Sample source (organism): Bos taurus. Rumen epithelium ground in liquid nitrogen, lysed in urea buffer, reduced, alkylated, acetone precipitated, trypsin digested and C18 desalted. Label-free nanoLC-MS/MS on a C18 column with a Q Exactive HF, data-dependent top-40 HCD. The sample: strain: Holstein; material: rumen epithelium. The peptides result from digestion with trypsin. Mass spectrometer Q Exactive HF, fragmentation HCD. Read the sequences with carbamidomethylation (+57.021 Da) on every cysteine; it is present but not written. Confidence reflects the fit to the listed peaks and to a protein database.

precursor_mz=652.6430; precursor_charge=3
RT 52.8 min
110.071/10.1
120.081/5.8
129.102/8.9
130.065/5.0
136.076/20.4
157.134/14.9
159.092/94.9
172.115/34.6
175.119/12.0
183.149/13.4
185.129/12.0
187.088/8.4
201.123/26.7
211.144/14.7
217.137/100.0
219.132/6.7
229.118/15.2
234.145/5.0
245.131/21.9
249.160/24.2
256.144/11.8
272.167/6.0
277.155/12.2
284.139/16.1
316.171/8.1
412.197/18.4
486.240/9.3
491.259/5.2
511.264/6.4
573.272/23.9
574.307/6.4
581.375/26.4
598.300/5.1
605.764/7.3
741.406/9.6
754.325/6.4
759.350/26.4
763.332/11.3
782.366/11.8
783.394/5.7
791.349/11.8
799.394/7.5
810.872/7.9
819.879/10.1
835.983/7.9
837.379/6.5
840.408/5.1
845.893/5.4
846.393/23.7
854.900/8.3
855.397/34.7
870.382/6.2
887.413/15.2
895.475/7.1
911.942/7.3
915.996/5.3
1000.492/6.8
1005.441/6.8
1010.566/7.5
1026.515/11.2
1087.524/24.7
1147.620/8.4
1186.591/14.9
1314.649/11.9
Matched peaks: y1 +R (175.119), y4 +SSH (486.240), y5 +S (573.272), y6 +W (759.350), y7 +Q (887.413), y8 +L (1000.492), y9 +S (1087.524), y10 +V (1186.591), y11 +Q (1314.649), y13++ +PW (799.394), y7-NH3 (870.382), int. PWQ (412.197), int. PWQV (511.264), int. PWQVS (598.300), imm. H (110.071), imm. W (159.092)
Best hit: GDWPWQVSLQWSSSHR
Probability correct: 99%
Next best: -
Mods: none
Molecular formula: C89H122N26O25
Monoisotopic mass: 1954.9074 Da
Precursor mass error: -0.1 ppm
Intensity explained: 31%
From protein: Transmembrane serine protease 11D (TMPRSS11D, F1N205)
Organism: Bos taurus
Precursor neutral mass: 1954.907 Da
Residues whose order the peaks leave open: G1-W3, P4-W5, S13-H15